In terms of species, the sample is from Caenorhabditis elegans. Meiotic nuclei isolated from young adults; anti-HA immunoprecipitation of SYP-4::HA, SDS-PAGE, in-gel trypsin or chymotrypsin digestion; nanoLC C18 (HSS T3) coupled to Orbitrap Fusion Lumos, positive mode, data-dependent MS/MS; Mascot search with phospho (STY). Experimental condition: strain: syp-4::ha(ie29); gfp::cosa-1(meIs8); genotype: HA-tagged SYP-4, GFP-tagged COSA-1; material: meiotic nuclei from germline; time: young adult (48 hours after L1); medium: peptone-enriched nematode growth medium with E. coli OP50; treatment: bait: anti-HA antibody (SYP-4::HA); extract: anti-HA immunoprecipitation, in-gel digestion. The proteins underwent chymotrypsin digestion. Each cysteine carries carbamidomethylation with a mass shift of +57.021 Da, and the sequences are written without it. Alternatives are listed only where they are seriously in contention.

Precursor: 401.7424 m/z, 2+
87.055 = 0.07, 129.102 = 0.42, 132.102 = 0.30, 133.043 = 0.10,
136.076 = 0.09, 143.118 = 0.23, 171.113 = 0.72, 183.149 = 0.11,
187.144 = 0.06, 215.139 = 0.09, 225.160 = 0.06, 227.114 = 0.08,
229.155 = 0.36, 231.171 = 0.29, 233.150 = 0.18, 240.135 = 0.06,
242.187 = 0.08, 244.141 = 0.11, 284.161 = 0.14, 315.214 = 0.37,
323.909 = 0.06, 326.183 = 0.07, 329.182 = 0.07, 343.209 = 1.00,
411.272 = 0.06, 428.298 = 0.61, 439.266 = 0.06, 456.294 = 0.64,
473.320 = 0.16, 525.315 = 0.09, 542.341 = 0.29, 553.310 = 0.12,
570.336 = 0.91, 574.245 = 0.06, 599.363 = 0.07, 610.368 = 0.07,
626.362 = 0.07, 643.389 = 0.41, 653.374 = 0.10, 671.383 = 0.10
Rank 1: RSVINTL - fairly high
Modifications: none | Formula: C34H63N11O11 | Monoisotopic mass: 801.4709 Da | Share of listed intensity explained: 62% | Bonds covered: 5 of 6 | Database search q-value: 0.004 | Protein: Pre-rRNA-processing protein pro-1 (pro-1, Q22006) | Residues: 330-336 | Species: Caenorhabditis elegans | Observed mass: 801.470 Da | Specificity: one end was not made by the enzyme
Peak labels:
mz,ion
132.102,y1
233.150,y2
244.141,b2
343.209,b3
456.294,b4
570.336,b5
671.383,b6
215.139,y2-H2O
329.182,y3-H2O
227.114,b2-NH3
326.183,b3-NH3
439.266,b4-NH3
553.310,b5-NH3
653.374,b6-H2O
315.214,a3
428.298,a4
542.341,a5
643.389,a6
87.055,immonium N